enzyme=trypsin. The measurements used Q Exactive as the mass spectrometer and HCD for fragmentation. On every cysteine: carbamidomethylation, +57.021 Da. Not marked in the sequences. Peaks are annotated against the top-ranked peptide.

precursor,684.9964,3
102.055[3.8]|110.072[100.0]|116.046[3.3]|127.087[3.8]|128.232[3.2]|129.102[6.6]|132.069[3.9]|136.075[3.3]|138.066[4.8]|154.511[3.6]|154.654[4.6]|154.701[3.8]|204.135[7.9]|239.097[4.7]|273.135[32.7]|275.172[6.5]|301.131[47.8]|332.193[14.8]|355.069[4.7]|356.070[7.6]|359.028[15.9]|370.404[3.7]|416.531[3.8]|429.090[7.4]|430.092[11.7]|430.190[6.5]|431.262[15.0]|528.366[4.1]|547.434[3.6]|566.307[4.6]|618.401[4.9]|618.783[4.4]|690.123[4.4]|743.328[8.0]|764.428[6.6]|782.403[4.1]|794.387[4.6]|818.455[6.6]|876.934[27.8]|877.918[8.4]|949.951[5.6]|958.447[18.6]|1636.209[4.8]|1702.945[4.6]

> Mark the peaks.
110.072 is imm. H; 301.131 is b2; 273.135 is a2; 876.934 is y15++; 958.447 is y16++; 431.262 is y5; 332.193 is y4; 743.328 is b11++; 204.135 is y2; 129.102 is y1-H2O; 430.190 is b3-H2O; 275.172 is y3; 949.951 is y16-NH3++; 794.387 is y14-H2O++; 566.307 is y10++; 102.055 is imm. E; 136.075 is imm. Y

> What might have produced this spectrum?
HYFVEMDRFPYHVGAGK (high, 99%)

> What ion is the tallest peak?
The annotation at m/z 110.072 is imm. H, which stands for the immonium ion of histidine.

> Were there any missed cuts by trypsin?
Cleavage was missed after R8, for a total of 1.

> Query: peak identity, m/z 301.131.
m/z 301.131 is labelled b2, which refers to the first 2 residues (HY), charge 1+.

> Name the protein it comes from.
Allergen Cr-PI (Q25641), residues 525 to 541; number of other genes with the same peptide: 2.